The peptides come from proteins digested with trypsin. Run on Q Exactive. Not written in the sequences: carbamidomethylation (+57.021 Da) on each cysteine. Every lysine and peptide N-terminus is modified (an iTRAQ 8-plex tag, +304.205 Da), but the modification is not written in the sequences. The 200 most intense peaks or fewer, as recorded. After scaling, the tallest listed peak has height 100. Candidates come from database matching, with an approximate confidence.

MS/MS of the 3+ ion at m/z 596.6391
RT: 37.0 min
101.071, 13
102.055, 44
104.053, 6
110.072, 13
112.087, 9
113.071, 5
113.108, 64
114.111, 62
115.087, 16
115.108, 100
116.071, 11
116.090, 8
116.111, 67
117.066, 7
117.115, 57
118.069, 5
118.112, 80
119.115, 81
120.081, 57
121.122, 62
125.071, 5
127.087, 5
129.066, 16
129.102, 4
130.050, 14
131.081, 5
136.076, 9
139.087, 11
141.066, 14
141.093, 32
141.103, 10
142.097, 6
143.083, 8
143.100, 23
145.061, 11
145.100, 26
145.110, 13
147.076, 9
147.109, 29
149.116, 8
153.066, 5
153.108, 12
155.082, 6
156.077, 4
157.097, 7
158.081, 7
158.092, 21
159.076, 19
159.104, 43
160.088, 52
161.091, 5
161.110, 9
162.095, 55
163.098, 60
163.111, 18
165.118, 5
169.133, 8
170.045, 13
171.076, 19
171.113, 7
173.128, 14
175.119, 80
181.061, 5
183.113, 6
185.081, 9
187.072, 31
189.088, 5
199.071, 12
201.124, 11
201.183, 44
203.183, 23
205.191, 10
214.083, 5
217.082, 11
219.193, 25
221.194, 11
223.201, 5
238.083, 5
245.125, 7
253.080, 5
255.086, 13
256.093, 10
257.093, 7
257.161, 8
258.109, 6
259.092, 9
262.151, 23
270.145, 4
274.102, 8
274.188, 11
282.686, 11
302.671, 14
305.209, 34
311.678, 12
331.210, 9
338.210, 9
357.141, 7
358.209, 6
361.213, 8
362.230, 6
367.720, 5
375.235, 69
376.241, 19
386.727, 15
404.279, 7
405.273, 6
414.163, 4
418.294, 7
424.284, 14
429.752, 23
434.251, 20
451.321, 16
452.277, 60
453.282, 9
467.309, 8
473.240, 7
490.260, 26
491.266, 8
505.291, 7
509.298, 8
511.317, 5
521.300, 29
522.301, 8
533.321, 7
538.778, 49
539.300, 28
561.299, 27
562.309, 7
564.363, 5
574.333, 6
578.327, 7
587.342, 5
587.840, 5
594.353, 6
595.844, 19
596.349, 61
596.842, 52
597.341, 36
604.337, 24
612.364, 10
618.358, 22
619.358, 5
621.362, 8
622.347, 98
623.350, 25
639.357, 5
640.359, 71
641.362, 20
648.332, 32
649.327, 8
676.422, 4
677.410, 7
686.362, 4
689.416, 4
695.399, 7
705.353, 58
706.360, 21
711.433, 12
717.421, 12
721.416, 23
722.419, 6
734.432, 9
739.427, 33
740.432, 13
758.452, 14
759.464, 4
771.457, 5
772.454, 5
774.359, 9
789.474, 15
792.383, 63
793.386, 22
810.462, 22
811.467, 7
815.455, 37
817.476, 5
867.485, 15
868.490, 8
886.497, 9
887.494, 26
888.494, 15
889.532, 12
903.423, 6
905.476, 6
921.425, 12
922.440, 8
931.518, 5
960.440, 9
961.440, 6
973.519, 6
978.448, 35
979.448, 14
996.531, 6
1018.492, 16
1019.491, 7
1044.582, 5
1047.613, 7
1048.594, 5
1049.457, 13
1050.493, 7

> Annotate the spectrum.
175.119 y1, 274.188 y2, 375.235 y3, 490.260 y4, 561.299 y5, 648.332 y6, 705.353 y7, 792.383 y8, 921.425 y9, 978.448 y10, 452.277 b1, 640.359 b3, 739.427 b4, 810.462 b5, 867.485 b6, 996.531 b7, 158.092 y1-17, 257.161 y2-17, 358.209 y3-17, 473.240 y4-17, 903.423 y9-18, 960.440 y10-18, 521.300 b2-18, 622.347 b3-18, 721.416 b4-18, 424.284 a1, 511.317 a2, 612.364 a3, 711.433 a4, 256.093 internal GES-18, 258.109 internal AGE, 274.102 internal GES, 102.055 immonium E, 112.087 immonium R-17, 113.108 reporter ion, 114.111 reporter ion, 115.108 reporter ion, 116.111 reporter ion, 117.115 reporter ion, 118.112 reporter ion, 119.115 reporter ion, 121.122 reporter ion, 376.241 y3 13C, 453.282 b1 13C, 491.266 y4 13C, 522.301 b2-18 13C, 623.350 b3-18 13C, 641.362 b3 13C, 706.360 y7 13C, 722.419 b4-18 13C, 740.432 b4 13C, 793.386 y8 13C, 811.467 b5 13C, 868.490 b6 13C, 961.440 y10-18 13C, 979.448 y10 13C

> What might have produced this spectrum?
{"FSTVAGESGSADTVR": 0.99}

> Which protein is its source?
Catalase (CAT, P04040), residues 113 to 127 (shared; other genes: 1).